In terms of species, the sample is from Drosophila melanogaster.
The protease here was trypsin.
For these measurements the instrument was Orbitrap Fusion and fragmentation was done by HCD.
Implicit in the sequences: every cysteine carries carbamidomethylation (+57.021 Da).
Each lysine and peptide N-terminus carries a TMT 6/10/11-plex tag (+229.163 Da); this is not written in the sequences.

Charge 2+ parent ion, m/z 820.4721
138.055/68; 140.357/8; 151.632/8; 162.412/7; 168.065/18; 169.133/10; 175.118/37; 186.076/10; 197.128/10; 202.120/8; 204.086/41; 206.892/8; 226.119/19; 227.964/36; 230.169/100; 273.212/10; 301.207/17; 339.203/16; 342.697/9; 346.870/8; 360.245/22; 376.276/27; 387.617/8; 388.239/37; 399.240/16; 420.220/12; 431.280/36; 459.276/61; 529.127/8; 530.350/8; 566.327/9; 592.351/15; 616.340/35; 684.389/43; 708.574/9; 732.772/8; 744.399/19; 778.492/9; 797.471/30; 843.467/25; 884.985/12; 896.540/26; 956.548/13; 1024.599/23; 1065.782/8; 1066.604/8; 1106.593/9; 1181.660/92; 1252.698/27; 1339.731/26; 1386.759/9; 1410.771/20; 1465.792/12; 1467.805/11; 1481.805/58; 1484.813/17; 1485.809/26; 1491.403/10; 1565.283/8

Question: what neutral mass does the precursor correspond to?
1638.930 Da = 2 × (m/z − 1.00728).

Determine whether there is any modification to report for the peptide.
No, none.

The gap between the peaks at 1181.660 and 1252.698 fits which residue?
Peak-to-peak difference 71.038; matches alanine (A), residue mass 71.037.

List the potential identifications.
ASAPQLVQPVASSR
Conf.: 99%

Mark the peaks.
| m/z | ion |
|---|---|
| 175.118 | y1 |
| 420.220 | y4 |
| 616.340 | y6 |
| 744.399 | y7 |
| 843.467 | y8 |
| 956.548 | y9 |
| 1181.660 | y11 |
| 1252.698 | y12 |
| 1339.731 | y13 |
| 301.207 | b1 |
| 388.239 | b2 |
| 459.276 | b3 |
| 684.389 | b5 |
| 797.471 | b6 |
| 896.540 | b7 |
| 1024.599 | b8 |
| 1066.604 | y10-H2O |
| 273.212 | a1 |
| 360.245 | a2 |
| 431.280 | a3 |
| 169.133 | internal-PV-CO |
| 197.128 | internal-PV |
| 226.119 | internal-PQ |
| 339.203 | internal-PQL |
| 566.327 | internal-PQLVQ |
| 230.169 | intact tag |

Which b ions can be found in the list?
b1, b2, b3, b5, b6, b7 and b8.

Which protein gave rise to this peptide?
Fondue, isoform B (fon, Q9VIX7), residues 292 to 305.

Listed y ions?
y1, y4, y6, y7, y8, y9, y11, y12 and y13.

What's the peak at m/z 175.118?
The identity of the m/z 175.118 peak is y1: the last residue (R), charge 1+.